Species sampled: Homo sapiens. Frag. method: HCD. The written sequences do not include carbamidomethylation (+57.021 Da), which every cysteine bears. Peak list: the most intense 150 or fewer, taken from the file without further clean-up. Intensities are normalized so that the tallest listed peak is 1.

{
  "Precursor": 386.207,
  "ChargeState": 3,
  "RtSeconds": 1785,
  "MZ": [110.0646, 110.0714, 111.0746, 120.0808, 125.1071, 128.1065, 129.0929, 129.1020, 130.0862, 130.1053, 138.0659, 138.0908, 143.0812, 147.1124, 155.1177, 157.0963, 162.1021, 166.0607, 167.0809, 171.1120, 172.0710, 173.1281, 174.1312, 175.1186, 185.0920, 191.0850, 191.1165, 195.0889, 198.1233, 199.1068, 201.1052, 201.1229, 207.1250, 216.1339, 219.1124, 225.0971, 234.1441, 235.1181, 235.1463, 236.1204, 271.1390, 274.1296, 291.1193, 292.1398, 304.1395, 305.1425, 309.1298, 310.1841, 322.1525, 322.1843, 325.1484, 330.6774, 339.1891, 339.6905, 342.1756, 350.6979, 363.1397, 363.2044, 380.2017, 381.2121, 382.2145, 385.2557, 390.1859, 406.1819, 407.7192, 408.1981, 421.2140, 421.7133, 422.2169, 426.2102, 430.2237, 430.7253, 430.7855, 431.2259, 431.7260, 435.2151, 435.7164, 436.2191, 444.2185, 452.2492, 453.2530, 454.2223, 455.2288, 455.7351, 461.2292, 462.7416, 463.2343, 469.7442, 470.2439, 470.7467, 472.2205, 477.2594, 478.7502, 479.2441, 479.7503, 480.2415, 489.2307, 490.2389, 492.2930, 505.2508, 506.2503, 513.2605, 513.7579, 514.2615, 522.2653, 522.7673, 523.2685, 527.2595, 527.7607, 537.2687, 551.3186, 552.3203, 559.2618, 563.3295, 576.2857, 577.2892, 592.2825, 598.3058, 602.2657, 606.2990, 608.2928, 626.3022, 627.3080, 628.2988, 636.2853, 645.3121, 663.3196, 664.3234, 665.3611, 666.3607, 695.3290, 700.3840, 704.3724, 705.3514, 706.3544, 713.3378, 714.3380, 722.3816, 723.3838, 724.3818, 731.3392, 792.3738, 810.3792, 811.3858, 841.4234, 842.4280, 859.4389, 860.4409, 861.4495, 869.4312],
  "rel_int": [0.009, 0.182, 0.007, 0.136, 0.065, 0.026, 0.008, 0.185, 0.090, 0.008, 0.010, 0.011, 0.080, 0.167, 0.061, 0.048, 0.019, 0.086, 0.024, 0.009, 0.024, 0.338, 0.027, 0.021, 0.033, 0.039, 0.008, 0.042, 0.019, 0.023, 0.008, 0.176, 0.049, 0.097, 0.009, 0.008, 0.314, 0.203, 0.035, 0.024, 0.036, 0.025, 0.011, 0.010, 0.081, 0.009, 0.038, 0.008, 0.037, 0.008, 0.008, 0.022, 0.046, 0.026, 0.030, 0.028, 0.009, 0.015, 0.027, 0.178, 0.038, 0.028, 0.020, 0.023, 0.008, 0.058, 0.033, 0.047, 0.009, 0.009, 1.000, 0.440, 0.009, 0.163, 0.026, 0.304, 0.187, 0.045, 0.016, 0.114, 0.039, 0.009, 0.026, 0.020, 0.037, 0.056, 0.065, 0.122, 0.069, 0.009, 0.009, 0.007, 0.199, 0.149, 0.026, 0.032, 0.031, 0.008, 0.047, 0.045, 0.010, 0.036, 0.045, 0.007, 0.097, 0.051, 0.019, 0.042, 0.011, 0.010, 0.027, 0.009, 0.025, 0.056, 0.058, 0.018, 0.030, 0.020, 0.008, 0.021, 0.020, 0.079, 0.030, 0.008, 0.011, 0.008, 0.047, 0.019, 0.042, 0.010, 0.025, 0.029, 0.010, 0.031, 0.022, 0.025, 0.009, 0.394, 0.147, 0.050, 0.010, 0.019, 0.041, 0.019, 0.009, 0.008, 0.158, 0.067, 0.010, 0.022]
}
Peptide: LSPHGNVAFSK [99%]
Modifications: none; Backbone bonds with an ion: 10 of 10; Protein: von Willebrand factor C and EGF domain-containing protein (VWCE, Q96DN2); Observed mass: 1155.599 Da
Assignments: 110.07 [H immonium], 111.07 [H immonium iso1], 120.08 [F immonium], 129.10 [y(1)-18], 130.09 [y(1)-17], 130.11 [y(1)-18 iso1], 147.11 [y(1)], 157.10 [int(SP-28)], 167.08 [int(SP-18)], 171.11 [int(VA)], 172.07 [int(GN)], 173.13 [a(2)], 174.13 [a(2) iso1], 185.09 [int(SP)], 191.12 [int(AF-28)], 195.09 [int(HG)], 201.12 [b(2)], 207.13 [int(PH-28)], 216.13 [y(2)-18], 219.11 [int(AF)], 234.14 [y(2)], 235.12 [int(PH)], 235.15 [y(2) iso1], 236.12 [int(PH) iso1], 271.14 [int(GNV)], 292.14 [int(PHG)], 304.14 [int(SPH-18)], 305.14 [int(SPH-18) iso1], 309.13 [int(HGN)], 322.15 [int(SPH)], 342.18 [int(GNVA)], 363.20 [y(3)-18], 380.20 [prec-18^3], 381.21 [y(3)], 382.21 [y(3) iso1], 406.18 [int(PHGN)], 408.20 [int(HGNV)], 421.21 [y(8)-18^2], 421.71 [y(8)-17^2], 422.22 [y(8)-17^2 iso1], 430.22 [y(8)^2], 430.73 [y(8)^2 iso1], 431.23 [y(8)^2 iso2], 431.73 [y(8)^2 iso3], 452.25 [y(4)], 453.25 [y(4) iso1], 469.74 [y(9)-18^2], 470.24 [y(9)-18^2 iso1], 470.75 [y(9)-18^2 iso2], 478.75 [y(9)^2], 505.25 [int(PHGNV)], 506.25 [int(PHGNV) iso1], 513.26 [y(10)-18^2], 513.76 [y(10)-17^2], 514.26 [y(10)-17^2 iso1], 522.27 [y(10)^2], 522.77 [y(10)^2 iso1], 523.27 [y(10)^2 iso2], 551.32 [y(5)], 552.32 [y(5) iso1], 576.29 [int(PHGNVA)], 577.29 [int(PHGNVA) iso1], 606.30 [b(6)], 665.36 [y(6)], 666.36 [y(6) iso1], 704.37 [y(7)-18], 705.35 [y(7)-17], 706.35 [y(7)-17 iso1], 722.38 [y(7)], 723.38 [y(7) iso1], 724.38 [y(7) iso2], 841.42 [y(8)-18], 842.43 [y(8)-18 iso1], 859.44 [y(8)], 860.44 [y(8) iso1], 861.45 [y(8) iso2]